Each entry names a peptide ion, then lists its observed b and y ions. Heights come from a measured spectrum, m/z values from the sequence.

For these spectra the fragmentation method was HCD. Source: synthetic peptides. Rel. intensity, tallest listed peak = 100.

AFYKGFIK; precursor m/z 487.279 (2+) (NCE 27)
```
147.113=100.00 y1
219.113=38.31 b2
260.197=36.18 y2
378.226=25.54 y6 2+
451.760=36.18 y7 2+
464.287=12.77 y4
592.382=27.66 y5
714.361=25.54 b6
755.445=88.28 y6
827.445=29.79 b7
```

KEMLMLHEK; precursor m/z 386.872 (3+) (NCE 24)
```
147.113=11.00 y1
207.111=24.00 y3 2+
258.145=28.00 b2
263.653=17.00 y4 2+
276.155=25.00 y2
329.173=12.00 y5 2+
385.715=12.00 y6 2+
389.185=28.00 b3
413.214=100.00 y3
442.230=7.00 b7 2+
451.235=21.00 y7 2+
502.269=58.01 b4
506.751=54.98 b8 2+
515.757=36.01 y8 2+
526.298=93.99 y4
633.310=35.01 b5
657.339=62.01 y5
746.394=8.00 b6
770.423=32.01 y6
901.463=3.00 y7
```

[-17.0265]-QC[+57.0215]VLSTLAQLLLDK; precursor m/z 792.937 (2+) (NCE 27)
```
147.113=6.00 y1
262.140=20.00 y2
272.070=24.00 b2
371.138=100.00 b3
375.224=24.00 y3
484.222=37.99 b4
488.308=16.00 y4
571.254=12.00 b5
601.392=11.00 y5
607.871=3.00 y11 2+
729.451=15.00 y6
785.386=2.00 b7
800.488=42.99 y7
856.423=8.00 b8
913.572=27.00 y8
1014.619=45.00 y9
1097.566=11.00 b10
1101.651=66.99 y10
1214.735=17.00 y11
1313.804=2.00 y12
```

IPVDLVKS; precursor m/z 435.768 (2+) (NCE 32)
```
106.050=8.00 y1
211.144=13.00 b2
234.145=41.99 y2
333.213=9.00 y3
379.226=100.00 y7 2+
425.239=100.00 b4
446.297=12.00 y4
538.324=7.00 b5
561.324=46.00 y5
660.393=36.01 y6
757.445=48.00 y7
```

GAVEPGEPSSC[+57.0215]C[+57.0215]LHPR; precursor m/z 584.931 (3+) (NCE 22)
```
228.134=12.00 b3
272.172=1.00 y2
357.177=14.00 b4
557.250=12.00 y9 2+
650.282=3.00 y11 2+
698.808=100.00 y12 2+
763.330=16.00 y13 2+
812.864=3.00 y14 2+
```

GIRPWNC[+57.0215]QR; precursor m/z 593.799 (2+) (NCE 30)
```
171.113=12.00 b2
175.119=23.00 y1
303.178=3.00 y2
327.214=54.98 b3
430.695=18.99 y6 2+
463.208=2.00 y3
508.746=8.00 y7 2+
565.288=3.00 y8 2+
577.251=10.00 y4
610.346=3.00 b5
724.389=12.00 b6
763.330=3.00 y5
860.383=100.00 y6
884.420=9.00 b7
1012.478=15.00 b8
```

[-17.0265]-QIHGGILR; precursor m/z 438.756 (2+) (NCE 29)
```
175.119=12.00 y1
288.203=5.00 y2
326.698=100.00 y6 2+
362.182=31.01 b3
383.240=1.00 y7 2+
401.287=3.00 y3
419.204=7.00 b4
458.309=14.00 y4
476.225=6.00 b5
515.330=89.99 y5
589.309=7.00 b6
652.389=6.00 y6
702.393=2.00 b7
```

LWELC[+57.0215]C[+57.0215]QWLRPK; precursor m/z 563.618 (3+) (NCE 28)
```
147.113=6.00 y1
244.166=9.00 y2
300.171=25.00 b2
400.267=7.00 y3
429.213=6.00 b3
494.263=2.00 y7 2+
513.351=8.00 y4
574.279=12.00 y8 2+
630.821=24.00 y9 2+
695.342=100.00 y10 2+
699.430=8.00 y5
788.382=54.00 y11 2+
827.489=5.00 y6
987.519=4.00 y7
1147.550=3.00 y8
1260.634=1.00 y9
```

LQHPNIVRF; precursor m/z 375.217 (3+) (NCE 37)
```
166.086=3.00 y1
322.187=11.00 y2
373.221=2.00 y6 2+
379.209=8.00 b3
421.256=20.00 y3
441.751=1.00 y7 2+
534.340=14.00 y4
590.305=1.00 b5
648.383=27.00 y5
745.436=100.00 y6
```

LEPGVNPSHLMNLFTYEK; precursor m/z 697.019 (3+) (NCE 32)
```
147.113=37.79 y1
243.134=100.00 b2
276.155=25.56 y2
439.219=33.34 y3
540.266=38.90 y4
610.320=8.89 b6
645.319=2.22 b12 2+
648.326=28.89 y10 2+
687.335=36.68 y5
691.842=10.00 y11 2+
740.369=93.33 y12 2+
797.390=37.79 y13 2+
800.419=14.45 y6
846.924=10.00 y14 2+
875.435=53.34 y15 2+
907.451=4.45 b16 2+
914.462=36.68 y7
923.961=90.02 y16 2+
1045.502=55.56 y8
1158.586=41.13 y9
1295.645=22.22 y10
1382.677=4.45 y11
1479.730=28.89 y12
1593.773=3.33 y13
```